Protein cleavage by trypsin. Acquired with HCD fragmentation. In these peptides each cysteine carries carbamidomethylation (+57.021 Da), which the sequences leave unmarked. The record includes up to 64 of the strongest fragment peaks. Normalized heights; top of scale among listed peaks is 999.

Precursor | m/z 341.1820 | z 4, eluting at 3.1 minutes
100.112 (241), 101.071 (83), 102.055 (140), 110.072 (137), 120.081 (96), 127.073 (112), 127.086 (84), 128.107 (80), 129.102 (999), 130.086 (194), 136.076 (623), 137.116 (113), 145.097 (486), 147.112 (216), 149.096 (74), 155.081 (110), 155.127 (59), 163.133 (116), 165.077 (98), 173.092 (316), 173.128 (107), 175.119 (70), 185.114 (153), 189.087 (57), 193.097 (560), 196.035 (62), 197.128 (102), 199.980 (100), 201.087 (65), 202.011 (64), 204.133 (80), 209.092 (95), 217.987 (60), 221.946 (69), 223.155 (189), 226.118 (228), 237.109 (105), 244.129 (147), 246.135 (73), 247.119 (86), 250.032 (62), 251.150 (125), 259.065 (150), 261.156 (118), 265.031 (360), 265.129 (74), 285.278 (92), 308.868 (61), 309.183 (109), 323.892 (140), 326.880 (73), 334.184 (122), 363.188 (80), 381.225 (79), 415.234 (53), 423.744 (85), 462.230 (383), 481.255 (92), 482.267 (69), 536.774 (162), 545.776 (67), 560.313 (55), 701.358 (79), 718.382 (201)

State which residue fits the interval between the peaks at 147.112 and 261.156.
They sit 114.044 apart, and that matches asparagine (N) (residue mass 114.043).

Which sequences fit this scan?
1. VTAEDKGTGNKNK, probability 99%

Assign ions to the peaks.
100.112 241 none
101.071 83 none
102.055 140 imm. E
110.072 137 none
120.081 96 none
127.073 112 none
127.086 84 none
128.107 80 none
129.102 999 y1-18
130.086 194 y1-17
136.076 623 none
137.116 113 none
145.097 486 none
147.112 216 y1
149.096 74 none
155.081 110 none
155.127 59 none
163.133 116 none
165.077 98 none
173.092 316 none
173.128 107 a2
175.119 70 none
185.114 153 none
189.087 57 none
193.097 560 none
196.035 62 none
197.128 102 none
199.980 100 none
201.087 65 none
202.011 64 none
204.133 80 none
209.092 95 none
217.987 60 none
221.946 69 none
223.155 189 none
226.118 228 none
237.109 105 none
244.129 147 y2-17
246.135 73 none
247.119 86 none
250.032 62 none
251.150 125 none
259.065 150 none
261.156 118 y2
265.031 360 none
265.129 74 none
285.278 92 none
308.868 61 none
309.183 109 none
323.892 140 none
326.880 73 none
334.184 122 none
363.188 80 none
381.225 79 none
415.234 53 none
423.744 85 y8(2+)
462.230 383 none
481.255 92 y9(2+)
482.267 69 none
536.774 162 y10-18(2+)
545.776 67 y10(2+)
560.313 55 y5
701.358 79 none
718.382 201 y7

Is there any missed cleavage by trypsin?
Missed sites: 2, after K6 and K11.